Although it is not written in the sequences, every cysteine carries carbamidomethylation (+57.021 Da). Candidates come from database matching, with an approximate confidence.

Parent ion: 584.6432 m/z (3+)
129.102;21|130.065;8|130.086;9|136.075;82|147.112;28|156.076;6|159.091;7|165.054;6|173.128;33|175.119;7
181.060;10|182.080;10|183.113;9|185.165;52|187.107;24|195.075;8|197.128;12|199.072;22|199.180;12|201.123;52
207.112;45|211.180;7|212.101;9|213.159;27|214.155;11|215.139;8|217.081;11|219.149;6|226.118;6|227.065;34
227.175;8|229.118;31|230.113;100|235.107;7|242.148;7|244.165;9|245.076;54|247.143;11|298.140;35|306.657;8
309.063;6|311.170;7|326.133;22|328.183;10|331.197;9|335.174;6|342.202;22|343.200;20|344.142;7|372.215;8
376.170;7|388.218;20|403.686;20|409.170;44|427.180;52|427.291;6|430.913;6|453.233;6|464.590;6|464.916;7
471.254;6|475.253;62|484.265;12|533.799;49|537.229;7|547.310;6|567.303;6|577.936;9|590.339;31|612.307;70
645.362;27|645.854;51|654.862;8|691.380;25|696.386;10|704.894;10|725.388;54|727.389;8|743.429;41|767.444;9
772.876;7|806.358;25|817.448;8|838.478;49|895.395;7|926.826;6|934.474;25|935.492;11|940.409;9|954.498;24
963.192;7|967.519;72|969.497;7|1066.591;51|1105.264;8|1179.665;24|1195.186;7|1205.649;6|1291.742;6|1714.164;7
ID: EDVTQIVEILHSGPSK
Certainty: 99%
Alternative assignments: none
PTMs: none
Elemental formula: C76H126N20O27
Monoisotopic mass: 1750.9101 Da
Precursor error: -1.3 ppm
From protein: ATP-dependent RNA helicase DDX42 (DDX42, Q86XP3)
Interpreted peaks: {"147.112": "y1+", "331.197": "y3+", "388.218": "y4+", "475.253": "y5+", "612.307": "y6+", "306.657": "y6++", "725.388": "y7+", "838.478": "y8+", "967.519": "y9+", "484.265": "y9++", "1066.591": "y10+", "533.799": "y10++", "1179.665": "y11+", "590.339": "y11++", "704.894": "y13++", "245.076": "b2+", "344.142": "b3+", "129.102": "y1-H2O+", "130.086": "y1-NH3+", "298.140": "y6-NH3++", "645.362": "y12-H2O++", "645.854": "y12-NH3++", "696.386": "y13-NH3++", "227.065": "b2-H2O+", "326.133": "b3-H2O+", "427.180": "b4-H2O+", "217.081": "a2+", "173.128": "internal-VT-CO", "183.113": "internal-VT-H2O", "185.165": "internal-IV-CO", "199.180": "internal-IL-CO", "201.123": "internal-VT", "212.101": "internal-TQ-H2O", "213.159": "internal-IV", "214.155": "internal-QI-CO", "227.175": "internal-IL", "229.118": "internal-VE", "230.113": "internal-TQ", "242.148": "internal-QI", "342.202": "internal-IVE"}

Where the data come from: The analysed material came from Homo sapiens. Sample details: strain: K562; treatment: none (nuclear proteome); extract: nuclear extract, FASP digest; method: label-free, SAX fractionation; fraction: SAX pH 6. Frag. method: HCD.